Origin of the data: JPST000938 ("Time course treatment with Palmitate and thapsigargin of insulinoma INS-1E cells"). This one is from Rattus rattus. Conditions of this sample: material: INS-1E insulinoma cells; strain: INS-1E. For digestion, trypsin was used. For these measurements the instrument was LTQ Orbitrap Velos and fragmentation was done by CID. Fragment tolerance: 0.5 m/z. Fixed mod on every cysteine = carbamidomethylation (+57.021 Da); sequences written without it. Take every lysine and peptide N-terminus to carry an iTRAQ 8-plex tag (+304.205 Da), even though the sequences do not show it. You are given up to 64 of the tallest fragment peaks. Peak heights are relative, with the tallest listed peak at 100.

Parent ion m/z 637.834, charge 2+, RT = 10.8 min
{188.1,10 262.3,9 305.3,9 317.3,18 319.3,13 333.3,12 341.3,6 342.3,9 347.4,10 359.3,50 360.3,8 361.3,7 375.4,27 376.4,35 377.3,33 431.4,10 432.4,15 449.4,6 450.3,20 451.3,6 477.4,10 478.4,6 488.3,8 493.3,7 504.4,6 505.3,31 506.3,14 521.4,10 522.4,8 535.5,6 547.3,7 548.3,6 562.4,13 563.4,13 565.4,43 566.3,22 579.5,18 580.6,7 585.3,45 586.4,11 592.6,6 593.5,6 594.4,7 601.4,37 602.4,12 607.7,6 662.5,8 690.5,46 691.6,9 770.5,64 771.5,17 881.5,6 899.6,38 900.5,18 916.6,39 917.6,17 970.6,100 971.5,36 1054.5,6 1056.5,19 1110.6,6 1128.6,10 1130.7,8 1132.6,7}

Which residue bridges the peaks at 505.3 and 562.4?
Gap 57.1: glycine (G), residue mass 57.0.

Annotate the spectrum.
- 262.3: y(2)
- 341.3: y(3)-H2O
- 342.3: y(3)-NH3
- 359.3: y(3)
- 360.3: y(3)+i
- 376.4: b(1)
- 450.3: y(8)^2
- 477.4: a(2)
- 488.3: y(4)
- 505.3: b(2)
- 562.4: b(3)
- 585.3: y(5)
- 586.4: y(5)+i
- 662.5: a(4)
- 690.5: b(4)
- 691.6: b(4)+i
- 770.5: y(7)
- 771.5: y(7)+i
- 881.5: y(8)-H2O
- 899.6: y(8)
- 900.5: y(8)+i
- 916.6: b(6)
- 917.6: b(6)+i

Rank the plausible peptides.
AEGQPEPSR
Reliability: 0.99